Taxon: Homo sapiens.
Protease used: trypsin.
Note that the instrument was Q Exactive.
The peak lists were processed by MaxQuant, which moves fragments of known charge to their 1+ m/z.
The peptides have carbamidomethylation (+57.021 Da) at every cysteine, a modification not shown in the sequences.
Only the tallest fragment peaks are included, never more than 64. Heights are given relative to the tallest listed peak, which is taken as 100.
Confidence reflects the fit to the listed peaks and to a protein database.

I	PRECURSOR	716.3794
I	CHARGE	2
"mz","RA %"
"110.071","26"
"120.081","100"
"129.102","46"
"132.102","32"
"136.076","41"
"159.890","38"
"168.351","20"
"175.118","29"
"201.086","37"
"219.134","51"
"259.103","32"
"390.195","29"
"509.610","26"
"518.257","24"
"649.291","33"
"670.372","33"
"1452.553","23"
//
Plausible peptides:
1. EAVSGLLIMGAGGGSL 90%
Elemental formula: C61H106N16O21S
Theoretical neutral mass: 1430.7439 Da
Explained intensity: 44%
Protein: Amyloid beta precursor like protein 1 (APLP1, P51693)
Residues: 580-595
Species: Homo sapiens
Peptide ends: one end was not made by the enzyme
Residues the ladder does not order: E1-A2, V3-L7, G10-A11
Assigned peaks: 219.134 (y2), 201.086 (b2), 649.291 (y8), 670.372 (b7), 132.102 (y1), 259.103 (internal GGGS), 390.195 (y5), 518.257 (y7)